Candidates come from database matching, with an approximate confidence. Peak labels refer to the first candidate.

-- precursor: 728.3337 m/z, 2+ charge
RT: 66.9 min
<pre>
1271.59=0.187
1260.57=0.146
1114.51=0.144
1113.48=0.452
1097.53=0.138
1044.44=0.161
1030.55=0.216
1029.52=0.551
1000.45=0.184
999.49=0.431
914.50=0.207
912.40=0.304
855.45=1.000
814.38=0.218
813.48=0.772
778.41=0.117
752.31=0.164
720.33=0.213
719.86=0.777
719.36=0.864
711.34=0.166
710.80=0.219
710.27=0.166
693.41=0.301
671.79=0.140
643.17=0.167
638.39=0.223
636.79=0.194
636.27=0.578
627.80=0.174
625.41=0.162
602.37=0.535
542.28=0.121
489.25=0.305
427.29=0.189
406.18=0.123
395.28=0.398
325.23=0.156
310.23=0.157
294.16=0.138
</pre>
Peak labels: 294.16 y2, 395.28 y3, 638.39 y5, 752.31 y6, 912.40 y7, 999.49 y8, 1113.48 y9, 1271.59 y11, 636.27 y11^2, 671.79 y12^2, 325.23 b4-H2O, 1044.44 b10-NH3, 719.36 precursor-H2O^2, 1000.45 y8 M+1, 1114.51 y9 M+1
Top candidate: LASANSC(cam)NGWTFK, 99%
PTMs: carbamidomethylation on C7 | Monoisotopic mass: 1454.6612 Da | Precursor mass error: -5.8 ppm | Bond coverage: 9 of 12 | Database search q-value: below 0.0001 | Observed mass: 1454.653 Da

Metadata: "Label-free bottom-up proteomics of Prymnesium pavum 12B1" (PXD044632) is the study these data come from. organism=Prymnesium parvum. The sample: strain: 12B1; material: lyophilized cell pellet; extract: tryptic peptides (urea/SDS lysate). Enzyme: trypsin. Fragmentation by CID; spectra measured on Orbitrap Fusion. Expect fragment mass errors of up to 0.5 m/z.